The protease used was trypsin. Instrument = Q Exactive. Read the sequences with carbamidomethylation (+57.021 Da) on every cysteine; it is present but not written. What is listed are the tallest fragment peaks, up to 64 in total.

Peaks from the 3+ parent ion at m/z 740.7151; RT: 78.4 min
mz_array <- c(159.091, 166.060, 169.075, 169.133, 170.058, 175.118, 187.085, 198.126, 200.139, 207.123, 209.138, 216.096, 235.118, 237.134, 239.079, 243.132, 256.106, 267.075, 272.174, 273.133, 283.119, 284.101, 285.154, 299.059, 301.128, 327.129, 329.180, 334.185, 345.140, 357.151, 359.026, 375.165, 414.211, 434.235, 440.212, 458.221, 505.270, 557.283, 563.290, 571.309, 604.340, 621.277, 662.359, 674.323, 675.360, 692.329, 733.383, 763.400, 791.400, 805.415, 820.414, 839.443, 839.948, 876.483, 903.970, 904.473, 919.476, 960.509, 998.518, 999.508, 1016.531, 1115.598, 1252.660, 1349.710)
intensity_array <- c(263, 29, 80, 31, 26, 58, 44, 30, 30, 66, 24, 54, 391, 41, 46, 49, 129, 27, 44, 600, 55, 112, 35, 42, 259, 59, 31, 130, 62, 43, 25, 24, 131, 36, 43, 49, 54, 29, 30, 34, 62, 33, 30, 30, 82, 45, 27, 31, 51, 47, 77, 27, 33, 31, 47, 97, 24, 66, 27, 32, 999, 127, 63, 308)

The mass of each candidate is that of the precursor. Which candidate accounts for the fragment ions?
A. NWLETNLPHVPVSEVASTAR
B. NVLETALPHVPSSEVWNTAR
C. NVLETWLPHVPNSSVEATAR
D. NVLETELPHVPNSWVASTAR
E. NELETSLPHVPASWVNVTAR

The answer is NWLETNLPHVPVSEVASTAR, option A.

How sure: 99%
Peaks accounted for: 159.09: imm. W, 175.12: y1, 207.12: int(PH-CO), 209.14: int(HV-CO), 216.10: int(TN), 235.12: int(PH), 237.13: int(HV), 243.13: int(LE), 273.13: a2, 283.12: b2-H2O, 284.10: b2-NH3, 301.13: b2, 327.13: int(ETN-H2O), 329.18: int(TNL), 334.19: int(PHV), 345.14: int(ETN), 414.21: b3, 434.24: y4, 458.22: int(LETN), 505.27: y5, 604.34: y6, 675.36: y13 2+, 733.38: y7, 820.41: y8, 839.44: y16 2+, 839.95: y16 2+ 13C, 903.97: y17 2+, 904.47: y17 2+ 13C, 919.48: y9, 960.51: y18 2+, 998.52: y10-H2O, 999.51: y10-NH3, 1016.53: y10, 1115.60: y11, 1252.66: y12, 1349.71: y13